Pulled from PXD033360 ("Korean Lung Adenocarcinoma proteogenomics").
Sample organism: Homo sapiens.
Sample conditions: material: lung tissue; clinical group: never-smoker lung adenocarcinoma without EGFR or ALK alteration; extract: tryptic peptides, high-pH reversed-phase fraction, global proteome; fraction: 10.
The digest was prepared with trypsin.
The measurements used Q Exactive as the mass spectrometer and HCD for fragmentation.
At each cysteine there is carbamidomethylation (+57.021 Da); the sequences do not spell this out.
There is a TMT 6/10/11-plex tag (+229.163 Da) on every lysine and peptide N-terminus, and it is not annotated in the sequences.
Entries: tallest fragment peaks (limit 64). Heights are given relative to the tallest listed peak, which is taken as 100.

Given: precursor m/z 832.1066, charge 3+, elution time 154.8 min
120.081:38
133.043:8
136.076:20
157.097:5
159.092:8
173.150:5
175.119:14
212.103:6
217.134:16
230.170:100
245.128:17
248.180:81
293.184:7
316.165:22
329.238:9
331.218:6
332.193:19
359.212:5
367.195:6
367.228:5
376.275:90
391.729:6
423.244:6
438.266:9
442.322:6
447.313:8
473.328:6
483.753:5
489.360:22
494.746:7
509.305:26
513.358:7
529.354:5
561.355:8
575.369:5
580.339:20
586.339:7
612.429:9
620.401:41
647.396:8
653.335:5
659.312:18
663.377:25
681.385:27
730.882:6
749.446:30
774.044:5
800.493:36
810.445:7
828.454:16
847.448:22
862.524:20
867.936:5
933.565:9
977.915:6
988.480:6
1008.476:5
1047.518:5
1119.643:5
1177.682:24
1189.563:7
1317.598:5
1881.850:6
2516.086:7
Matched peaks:
- 376.275: y(1) +K
- 489.360: y(2) +I
- 620.401: y(3) +M
- 749.446: y(4) +E
- 862.524: y(5) +L
- 933.565: y(6) +A
- 1177.682: y(8) +PF
- 367.228: b(1) +H
- 438.266: b(2) +A
- 509.305: b(3) +A
- 580.339: b(4) +A
- 681.385: b(5) +T
- 828.454: b(6) +F
- 988.480: b(7) +C
- 494.746: b(7)^2
- 1189.563: b(9) +SN
- 659.312: b(10)^2 +Q
- 663.377: b(5)-H2O
- 332.193: b(5)-H2O^2
- 810.445: b(6)-H2O
- 217.134: internal PF-CO
- 245.128: internal PF
- 316.165: internal PFA
- 120.081: imm F
- 133.043: imm C(cam)
- 230.170: cleaved tag
Possible peptides: {"HAAATFCSNQPFALEMIK": "99%"}
Monoisotopic mass: 2493.2914 Da | Mass error: +2.6 ppm | Share of listed intensity explained: 63% | Bond coverage: 15 of 17 | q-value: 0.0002 | Measured neutral mass: 2493.298 Da